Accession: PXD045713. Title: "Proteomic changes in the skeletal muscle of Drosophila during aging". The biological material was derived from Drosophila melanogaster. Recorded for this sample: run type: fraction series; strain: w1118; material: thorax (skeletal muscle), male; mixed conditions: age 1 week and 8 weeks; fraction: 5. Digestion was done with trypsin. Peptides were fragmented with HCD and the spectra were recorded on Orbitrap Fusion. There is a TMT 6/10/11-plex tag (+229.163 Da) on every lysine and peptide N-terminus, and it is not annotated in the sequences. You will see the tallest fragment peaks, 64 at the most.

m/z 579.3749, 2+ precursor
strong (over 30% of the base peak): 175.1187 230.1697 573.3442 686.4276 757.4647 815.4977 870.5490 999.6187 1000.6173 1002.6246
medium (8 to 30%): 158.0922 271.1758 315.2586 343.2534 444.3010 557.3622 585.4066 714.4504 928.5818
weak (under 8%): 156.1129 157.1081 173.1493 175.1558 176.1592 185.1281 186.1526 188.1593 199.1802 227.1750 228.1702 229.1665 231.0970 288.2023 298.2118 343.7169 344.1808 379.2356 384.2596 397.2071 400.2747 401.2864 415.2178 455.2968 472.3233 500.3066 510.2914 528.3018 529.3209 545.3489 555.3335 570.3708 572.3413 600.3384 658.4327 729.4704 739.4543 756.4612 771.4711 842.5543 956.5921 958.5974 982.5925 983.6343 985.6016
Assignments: 175.1187: y1 | 288.2023: y2 | 401.2864: y3 | 472.3233: y4 | 585.4066: y5 | 714.4504: y6 | 815.4977: y7 | 343.2534: b1 | 444.3010: b2 | 573.3442: b3 | 686.4276: b4 | 757.4647: b5 | 870.5490: b6 | 983.6343: b7 | 157.1081: y1-18 | 158.0922: y1-17 | 271.1758: y2-17 | 384.2596: y3-17 | 455.2968: y4-17 | 555.3335: b3-18 | 739.4543: b5-18 | 315.2586: a1 | 545.3489: a3 | 658.4327: a4 | 729.4704: a5 | 842.5543: a6 | 570.3708: prec-18^2 | 185.1281: internal-IA | 199.1802: internal-LL-28 | 227.1750: internal-LL | 231.0970: internal-TE | 298.2118: internal-IAL | 344.1808: internal-TEI | 415.2178: internal-TEIA | 230.1697: whole tag
Proposed peptides:
1. ITEIALLR (confidence 0.99)
Precursor mass error: -2.6 ppm
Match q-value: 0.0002
Protein: phosphorylase kinase (PhKgamma, Q961E7)
Location: 317-324
Organism: Drosophila melanogaster
Measured neutral mass: 1156.735 Da
Residues whose order the peaks leave open: none